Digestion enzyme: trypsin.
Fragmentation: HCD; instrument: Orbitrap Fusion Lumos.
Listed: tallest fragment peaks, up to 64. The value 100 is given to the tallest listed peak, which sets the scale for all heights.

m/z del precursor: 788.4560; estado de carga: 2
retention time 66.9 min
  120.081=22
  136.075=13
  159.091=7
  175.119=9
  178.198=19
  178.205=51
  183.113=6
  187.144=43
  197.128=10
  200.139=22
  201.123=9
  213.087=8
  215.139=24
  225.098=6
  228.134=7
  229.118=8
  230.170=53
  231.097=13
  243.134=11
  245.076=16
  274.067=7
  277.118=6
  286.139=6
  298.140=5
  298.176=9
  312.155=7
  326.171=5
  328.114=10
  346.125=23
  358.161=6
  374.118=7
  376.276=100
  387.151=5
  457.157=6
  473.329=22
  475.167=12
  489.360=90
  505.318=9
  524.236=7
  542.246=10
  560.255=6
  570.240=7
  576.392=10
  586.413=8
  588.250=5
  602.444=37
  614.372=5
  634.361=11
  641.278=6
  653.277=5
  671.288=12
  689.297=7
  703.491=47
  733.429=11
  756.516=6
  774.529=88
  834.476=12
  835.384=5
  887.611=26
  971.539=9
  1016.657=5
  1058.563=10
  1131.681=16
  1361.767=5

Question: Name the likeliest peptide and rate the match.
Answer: TLTEDEIATILK[TMT6plex]
Match probability: 99%
Alternative assignments: -

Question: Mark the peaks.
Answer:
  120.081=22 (n/a)
  136.075=13 (n/a)
  159.091=7 (n/a)
  175.119=9 (n/a)
  178.198=19 (n/a)
  178.205=51 (n/a)
  183.113=6 (n/a)
  187.144=43 (a2)
  197.128=10 (b2-18)
  200.139=22 (n/a)
  201.123=9 (n/a)
  213.087=8 (TE-18 internal)
  215.139=24 (b2)
  225.098=6 (n/a)
  228.134=7 (n/a)
  229.118=8 (n/a)
  230.170=53 (tag ion)
  231.097=13 (TE internal)
  243.134=11 (EI internal)
  245.076=16 (ED internal)
  274.067=7 (n/a)
  277.118=6 (n/a)
  286.139=6 (n/a)
  298.140=5 (n/a)
  298.176=9 (b3-18)
  312.155=7 (n/a)
  326.171=5 (n/a)
  328.114=10 (TED-18 internal)
  346.125=23 (TED internal)
  358.161=6 (DEI internal)
  374.118=7 (EDE internal)
  376.276=100 (y1)
  387.151=5 (n/a)
  457.157=6 (n/a)
  473.329=22 (n/a)
  475.167=12 (TEDE internal)
  489.360=90 (y2)
  505.318=9 (n/a)
  524.236=7 (n/a)
  542.246=10 (b5-18)
  560.255=6 (b5)
  570.240=7 (n/a)
  576.392=10 (n/a)
  586.413=8 (n/a)
  588.250=5 (n/a)
  602.444=37 (y3)
  614.372=5 (n/a)
  634.361=11 (n/a)
  641.278=6 (n/a)
  653.277=5 (n/a)
  671.288=12 (b6-18)
  689.297=7 (b6)
  703.491=47 (y4)
  733.429=11 (n/a)
  756.516=6 (y5-18)
  774.529=88 (y5)
  834.476=12 (n/a)
  835.384=5 (n/a)
  887.611=26 (y6)
  971.539=9 (n/a)
  1016.657=5 (y7)
  1058.563=10 (n/a)
  1131.681=16 (y8)
  1361.767=5 (y10)